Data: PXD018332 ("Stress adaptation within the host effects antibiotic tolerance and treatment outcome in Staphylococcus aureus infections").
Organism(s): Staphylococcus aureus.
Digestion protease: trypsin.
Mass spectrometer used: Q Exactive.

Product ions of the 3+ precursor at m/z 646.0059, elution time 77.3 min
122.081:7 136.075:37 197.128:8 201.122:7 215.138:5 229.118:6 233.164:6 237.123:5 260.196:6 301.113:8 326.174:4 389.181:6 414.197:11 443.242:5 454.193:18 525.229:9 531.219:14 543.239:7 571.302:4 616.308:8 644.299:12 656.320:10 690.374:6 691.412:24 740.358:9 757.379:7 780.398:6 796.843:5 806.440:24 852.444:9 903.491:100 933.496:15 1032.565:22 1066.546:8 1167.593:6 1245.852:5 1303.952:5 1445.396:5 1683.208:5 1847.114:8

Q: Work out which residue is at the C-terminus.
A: Lysine, K.

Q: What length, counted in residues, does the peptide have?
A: Its length is 17 residues.

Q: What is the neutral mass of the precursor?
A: 1934.996 Da, from (m/z − 1.00728) × 3.

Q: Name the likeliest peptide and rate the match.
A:
1. EINDALLTYPDGFNILK, 99%

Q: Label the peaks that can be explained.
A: 903.49: y8+, 136.08: imm(Y), 806.44: y7+, 691.41: y6+, 454.19: b4-H2O+, 531.22: int(PDGFN), 644.30: int(PDGFNI), 414.20: int(INDA), 656.32: b6+, 852.44: b8-H2O+, 525.23: b5-H2O+, 1066.55: y9+, 301.11: int(NDA), 543.24: b5+, 260.20: y2+, 1167.59: y10+, 215.14: a2+, 443.24: y8-H2O++